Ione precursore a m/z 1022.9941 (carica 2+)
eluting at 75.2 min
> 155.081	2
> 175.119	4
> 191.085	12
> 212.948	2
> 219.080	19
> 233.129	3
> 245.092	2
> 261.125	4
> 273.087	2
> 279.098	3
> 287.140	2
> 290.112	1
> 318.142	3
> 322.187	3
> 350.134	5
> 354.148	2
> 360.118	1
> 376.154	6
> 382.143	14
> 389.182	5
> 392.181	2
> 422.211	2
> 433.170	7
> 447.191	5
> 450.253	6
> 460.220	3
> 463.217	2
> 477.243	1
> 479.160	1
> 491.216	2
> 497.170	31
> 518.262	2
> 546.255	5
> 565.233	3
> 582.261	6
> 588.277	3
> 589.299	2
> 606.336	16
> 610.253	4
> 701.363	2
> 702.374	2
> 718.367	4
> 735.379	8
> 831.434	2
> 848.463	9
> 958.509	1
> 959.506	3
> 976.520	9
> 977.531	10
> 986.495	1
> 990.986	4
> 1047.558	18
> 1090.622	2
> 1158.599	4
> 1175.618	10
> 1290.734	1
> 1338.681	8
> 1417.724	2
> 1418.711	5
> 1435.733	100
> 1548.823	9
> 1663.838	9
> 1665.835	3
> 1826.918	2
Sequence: M[Oxidation]AYDLPYQAQLEGVQFR - 99%
Elemental formula: C92H137N23O28S | Monoisotopic mass: 2043.9724 Da | Share of listed intensity explained: 87% | Bonds covered: 13 of 16 | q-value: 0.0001 | From protein: Reelin (DPMN_131701, A0A9D4FR46) | Protein positions: 2215-2231 | Taxon: Dreissena polymorpha | Measured neutral mass: 2043.974 Da
Assigned peaks: [(155.081, "b2-CH4SO"), (175.119, "y1"), (191.085, "a2"), (219.080, "b2"), (233.129, "internal PY-CO"), (261.125, "internal PY"), (279.098, "internal YD"), (318.142, "b3-CH4SO"), (322.187, "y2"), (350.134, "internal AYD"), (354.148, "a3"), (382.143, "b3"), (389.182, "internal PYQ"), (392.181, "internal YDL"), (433.170, "b4-CH4SO"), (460.220, "internal PYQA"), (463.217, "internal AYDL"), (479.160, "b4-H2O"), (497.170, "b4"), (546.255, "b5-CH4SO"), (582.261, "a5"), (588.277, "internal PYQAQ"), (606.336, "y5"), (610.253, "b5"), (701.363, "internal PYQAQL"), (718.367, "y12++"), (735.379, "y6"), (831.434, "y7-NH3"), (848.463, "y7"), (958.509, "y8-H2O"), (976.520, "y8"), (977.531, "y8 M+1"), (1047.558, "y9"), (1158.599, "y10-NH3"), (1175.618, "y10"), (1338.681, "y11"), (1417.724, "y12-H2O"), (1418.711, "y12-NH3"), (1435.733, "y12"), (1548.823, "y13"), (1663.838, "y14"), (1826.918, "y15")]

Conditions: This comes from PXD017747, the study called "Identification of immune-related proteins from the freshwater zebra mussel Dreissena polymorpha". Source organism: Dreissena polymorpha. Proteolysis: trypsin. The mass spectrometer was Q Exactive HF.